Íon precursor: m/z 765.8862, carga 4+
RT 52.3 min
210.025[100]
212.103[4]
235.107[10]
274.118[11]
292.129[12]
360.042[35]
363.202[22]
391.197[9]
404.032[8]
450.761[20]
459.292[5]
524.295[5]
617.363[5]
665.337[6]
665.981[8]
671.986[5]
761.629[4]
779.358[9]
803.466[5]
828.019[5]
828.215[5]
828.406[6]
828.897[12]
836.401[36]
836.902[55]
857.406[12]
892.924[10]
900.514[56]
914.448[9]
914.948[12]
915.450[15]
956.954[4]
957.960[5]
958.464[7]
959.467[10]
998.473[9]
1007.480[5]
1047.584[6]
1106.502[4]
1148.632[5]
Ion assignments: 450.76 -> y9++, 459.29 -> y4, 524.30 -> y10++, 617.36 -> y6, 671.99 -> b19+++, 761.63 -> precursor-NH3++++, 779.36 -> b14++, 803.47 -> y8, 828.41 -> b8-H2O, 828.90 -> b15++, 857.41 -> b16++, 892.92 -> b17++, 900.51 -> y9, 956.95 -> b18++, 998.47 -> b19-H2O++, 1007.48 -> b19++, 1047.58 -> y10, 1148.63 -> y11
Possible sequences: {"EGPAHEPKFQYCVAVGAQTFPSVSAPSKK": 0.90}
Elemental formula: C138H210N36O41S; Calculated mass: 3059.5175 Da; Matched intensity: 32%; Cleavages seen: 10 of 28; Neutral mass: 3059.516 Da; Residues the ladder does not order: E1-A14, S22-V23, S24-A25, P26-K29

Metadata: Sample species: Homo sapiens. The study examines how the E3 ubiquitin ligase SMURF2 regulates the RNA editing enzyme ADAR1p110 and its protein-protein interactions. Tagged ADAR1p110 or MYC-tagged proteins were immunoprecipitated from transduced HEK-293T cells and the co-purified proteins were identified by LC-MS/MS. Proteins were digested with trypsin. Instrument: Q Exactive (fragmentation by HCD).